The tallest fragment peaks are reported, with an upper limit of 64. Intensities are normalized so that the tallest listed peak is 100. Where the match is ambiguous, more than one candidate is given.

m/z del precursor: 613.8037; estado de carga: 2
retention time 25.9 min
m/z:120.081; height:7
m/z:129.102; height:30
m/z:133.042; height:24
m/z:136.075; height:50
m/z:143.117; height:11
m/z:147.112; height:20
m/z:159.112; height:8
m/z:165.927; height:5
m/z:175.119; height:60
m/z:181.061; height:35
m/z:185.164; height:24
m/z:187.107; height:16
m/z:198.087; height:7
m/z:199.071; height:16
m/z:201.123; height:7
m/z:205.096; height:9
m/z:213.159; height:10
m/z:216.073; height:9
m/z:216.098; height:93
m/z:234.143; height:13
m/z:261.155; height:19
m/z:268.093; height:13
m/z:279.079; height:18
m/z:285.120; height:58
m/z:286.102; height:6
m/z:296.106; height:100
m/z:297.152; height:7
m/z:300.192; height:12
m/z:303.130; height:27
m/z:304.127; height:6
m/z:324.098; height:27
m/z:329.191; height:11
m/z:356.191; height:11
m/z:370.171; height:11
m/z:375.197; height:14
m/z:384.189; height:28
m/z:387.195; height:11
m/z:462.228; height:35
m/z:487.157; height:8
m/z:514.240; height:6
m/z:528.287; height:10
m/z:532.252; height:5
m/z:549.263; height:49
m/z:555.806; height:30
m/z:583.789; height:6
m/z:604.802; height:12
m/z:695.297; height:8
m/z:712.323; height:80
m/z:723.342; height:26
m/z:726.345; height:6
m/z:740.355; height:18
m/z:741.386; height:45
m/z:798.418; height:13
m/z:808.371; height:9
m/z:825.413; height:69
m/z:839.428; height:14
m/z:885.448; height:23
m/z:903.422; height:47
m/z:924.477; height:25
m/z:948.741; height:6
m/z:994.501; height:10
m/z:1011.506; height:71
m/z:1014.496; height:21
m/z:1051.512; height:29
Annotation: {"b2": 216.098, "y6": 712.323, "y9": 1011.506, "y7": 825.413, "b3-H2O": 285.120, "Imm-Y": 136.075, "y5": 549.263, "y4": 462.228, "y1-H2O": 129.102, "b4-H2O": 384.189, "b3": 303.130, "y8": 924.477, "VL-CO internal": 185.164, "y1": 147.112, "y2": 261.155, "b2-NH3": 199.071, "SV internal": 187.107, "y3": 375.197, "p-H2O 2+": 604.802, "SVL internal": 300.192, "VL internal": 213.159, "y6-NH3": 695.297, "SV-CO internal": 159.112, "b2-H2O": 198.087, "b3-NH3": 286.102}
Leading candidate: SQSVLYSSNNK (prob. 99%)
PTMs: none | Formula: C51H83N15O20 | Theoretical neutral mass: 1225.5939 Da | Precursor mass error: -0.8 ppm | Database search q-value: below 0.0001 | Protein: Immunoglobulin kappa variable 4-1 (IGKV4-1, P06312) | Species: Homo sapiens | Precursor neutral mass: 1225.593 Da | Cleavage: one end was not made by the enzyme | Order not shown by the fragments: S1-Q2

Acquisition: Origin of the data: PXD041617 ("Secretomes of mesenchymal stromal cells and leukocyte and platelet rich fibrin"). The sample was obtained from Homo sapiens. Sample conditions: material: L-PRF conditioned medium; extract: conditioned medium, 3 kDa ultrafiltration. Digestion of the proteins employed trypsin. The mass spectrometer used was LTQ Orbitrap Elite, with HCD as the fragmentation method.